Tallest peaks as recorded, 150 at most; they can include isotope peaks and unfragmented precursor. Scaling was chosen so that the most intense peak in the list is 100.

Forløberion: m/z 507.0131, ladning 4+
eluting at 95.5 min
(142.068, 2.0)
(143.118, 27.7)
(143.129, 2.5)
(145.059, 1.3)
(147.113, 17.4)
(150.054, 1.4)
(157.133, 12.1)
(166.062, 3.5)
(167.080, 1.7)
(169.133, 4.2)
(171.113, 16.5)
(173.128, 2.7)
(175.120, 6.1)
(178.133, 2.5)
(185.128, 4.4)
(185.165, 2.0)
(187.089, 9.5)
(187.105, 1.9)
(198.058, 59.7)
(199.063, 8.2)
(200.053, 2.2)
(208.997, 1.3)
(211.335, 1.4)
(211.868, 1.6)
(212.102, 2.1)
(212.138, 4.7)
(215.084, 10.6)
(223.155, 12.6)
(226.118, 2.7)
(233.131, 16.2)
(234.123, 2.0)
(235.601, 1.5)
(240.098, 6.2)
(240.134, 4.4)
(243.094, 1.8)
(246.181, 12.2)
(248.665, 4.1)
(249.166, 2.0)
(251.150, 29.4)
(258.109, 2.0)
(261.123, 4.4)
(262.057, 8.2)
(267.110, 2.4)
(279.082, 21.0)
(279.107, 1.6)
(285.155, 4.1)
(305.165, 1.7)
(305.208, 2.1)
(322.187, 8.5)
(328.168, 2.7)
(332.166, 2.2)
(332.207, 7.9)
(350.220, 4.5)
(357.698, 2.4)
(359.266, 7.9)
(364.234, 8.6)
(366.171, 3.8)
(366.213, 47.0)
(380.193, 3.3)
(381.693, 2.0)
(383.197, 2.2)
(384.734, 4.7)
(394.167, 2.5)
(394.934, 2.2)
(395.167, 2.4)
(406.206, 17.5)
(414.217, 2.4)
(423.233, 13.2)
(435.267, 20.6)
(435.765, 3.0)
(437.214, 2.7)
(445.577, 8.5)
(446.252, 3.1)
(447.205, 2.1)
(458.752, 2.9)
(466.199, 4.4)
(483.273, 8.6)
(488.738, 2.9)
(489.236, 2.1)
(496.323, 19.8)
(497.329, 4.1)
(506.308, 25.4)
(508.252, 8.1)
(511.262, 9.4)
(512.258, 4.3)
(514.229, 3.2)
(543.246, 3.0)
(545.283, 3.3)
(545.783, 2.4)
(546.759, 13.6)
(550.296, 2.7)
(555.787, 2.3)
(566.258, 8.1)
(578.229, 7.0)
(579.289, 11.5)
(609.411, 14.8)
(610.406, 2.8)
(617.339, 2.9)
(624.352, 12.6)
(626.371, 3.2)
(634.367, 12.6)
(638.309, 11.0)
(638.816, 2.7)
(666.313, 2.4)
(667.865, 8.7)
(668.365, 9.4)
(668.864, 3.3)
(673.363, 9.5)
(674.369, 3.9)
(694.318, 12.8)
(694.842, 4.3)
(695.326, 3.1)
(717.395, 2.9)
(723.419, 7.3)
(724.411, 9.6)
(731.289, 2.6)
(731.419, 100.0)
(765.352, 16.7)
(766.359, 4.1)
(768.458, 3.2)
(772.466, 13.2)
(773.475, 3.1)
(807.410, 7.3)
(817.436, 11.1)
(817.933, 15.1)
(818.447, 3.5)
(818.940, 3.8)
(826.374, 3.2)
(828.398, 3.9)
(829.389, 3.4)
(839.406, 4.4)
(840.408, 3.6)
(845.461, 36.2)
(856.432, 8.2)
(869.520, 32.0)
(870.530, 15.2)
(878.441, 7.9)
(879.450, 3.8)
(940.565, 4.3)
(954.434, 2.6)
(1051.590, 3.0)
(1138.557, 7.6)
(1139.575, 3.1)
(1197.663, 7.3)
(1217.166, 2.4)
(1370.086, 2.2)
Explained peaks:
y1: 147.113
y2: 246.181
y3: 359.266
y4: 496.323
y4 2+: 248.665
y5: 609.411
y5 2+: 305.208
y6: 772.466
y7: 869.520
y7 2+: 435.267
y8: 940.565
y10: 1197.663
y11 2+: 667.865
y11 3+: 445.577
y12 2+: 724.411
y12 3+: 483.273
y14 2+: 817.436
b2: 279.082
b5: 578.229
b9 2+: 543.246
b13 2+: 765.352
y9-NH3: 1051.590
b2-CH4SO: 215.084
b3-CH4SO: 328.168
b5-CH4SO: 514.229
int(M(ox)IA): 332.166
int(HIV): 350.220
int(LHI): 364.234
int(IHE): 380.193
int(HEQ): 395.167
int(ADIH): 437.214
int(IHEQ): 508.252
int(PYLH): 511.262
int(PYLHI): 624.352
int(PYLHIV): 723.419
y4 2+ M+1: 249.166
y7 2+ M+1: 435.765
y4 M+1: 497.329
y11 2+ M+1: 668.365
y11 2+ M+2: 668.864
y6 M+1: 773.475
y14 2+ M+1: 817.933
y7 M+1: 870.530
ID: MM(ox)IADIHEQAPYLHIVK
Estimated confidence: 0.85
Other candidates: M(ox)MIADIHEQAPYLHIVK 0.15
Same sequence; the site is what is uncertain.
PTMs: oxidation on M2
Chemical formula: C91H145N23O25S2
Intensity explained: 33%
Measured neutral mass: 2024.023 Da
Stretches of unproven order: M1-M2, A4-D5, E8-Q9

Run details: Conditions of this sample: organism: Bdellovibrio bacteriovorus; material: cells; extract: whole cell extract; method: Q Exactive, HCD, 120 min gradient. Proteins were digested with trypsin. Fragmentation used: HCD.